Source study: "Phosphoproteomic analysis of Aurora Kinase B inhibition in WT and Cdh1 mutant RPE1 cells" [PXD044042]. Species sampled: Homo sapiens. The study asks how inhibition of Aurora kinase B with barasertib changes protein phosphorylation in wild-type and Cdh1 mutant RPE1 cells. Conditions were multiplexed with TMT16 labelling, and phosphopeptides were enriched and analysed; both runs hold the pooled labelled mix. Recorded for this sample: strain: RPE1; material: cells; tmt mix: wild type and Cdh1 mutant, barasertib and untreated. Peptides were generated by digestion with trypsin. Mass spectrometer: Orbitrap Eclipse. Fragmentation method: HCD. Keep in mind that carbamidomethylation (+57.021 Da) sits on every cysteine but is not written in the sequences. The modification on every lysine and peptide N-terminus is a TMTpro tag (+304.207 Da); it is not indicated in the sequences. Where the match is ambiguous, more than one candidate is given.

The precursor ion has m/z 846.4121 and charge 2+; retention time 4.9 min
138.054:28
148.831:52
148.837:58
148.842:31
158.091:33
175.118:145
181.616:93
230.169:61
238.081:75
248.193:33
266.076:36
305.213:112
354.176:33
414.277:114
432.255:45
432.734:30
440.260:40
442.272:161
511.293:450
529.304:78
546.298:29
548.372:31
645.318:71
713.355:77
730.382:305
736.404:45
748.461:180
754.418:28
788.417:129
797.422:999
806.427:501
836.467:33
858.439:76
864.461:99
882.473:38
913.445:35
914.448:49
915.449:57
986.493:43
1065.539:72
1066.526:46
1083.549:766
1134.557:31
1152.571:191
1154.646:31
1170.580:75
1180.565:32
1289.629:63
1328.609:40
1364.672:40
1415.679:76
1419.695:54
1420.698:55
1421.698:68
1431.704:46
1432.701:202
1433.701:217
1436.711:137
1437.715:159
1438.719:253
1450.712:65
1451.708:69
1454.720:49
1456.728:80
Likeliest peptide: HS(+79.97)PQQPSNGSLR
Match confidence: near certain, 99%
Mods: phosphorylation on S2; Error: -1.0 ppm; Matched intensity: 52%; Bonds covered: 8 of 11; Taxon: Homo sapiens; Neutral mass: 1690.810 Da
Marked peaks: y1-NH3 = 158.09 | y1 = 175.12 | cleaved tag = 305.21 | int PQQ = 354.18 | a1 = 414.28 | y4 = 432.26 | b1 = 442.27 | b2-H3PO4 = 511.29 | y5 = 546.30 | y7-NH3 = 713.36 | y7 = 730.38 | b4-H3PO4 = 736.40 | p-H3PO4²⁺ = 797.42 | y8 = 858.44 | b5-H3PO4 = 864.46 | y9 = 986.49 | y10-H2O = 1065.54 | y10-NH3 = 1066.53 | y10 = 1083.55 | y11-H3PO4 = 1152.57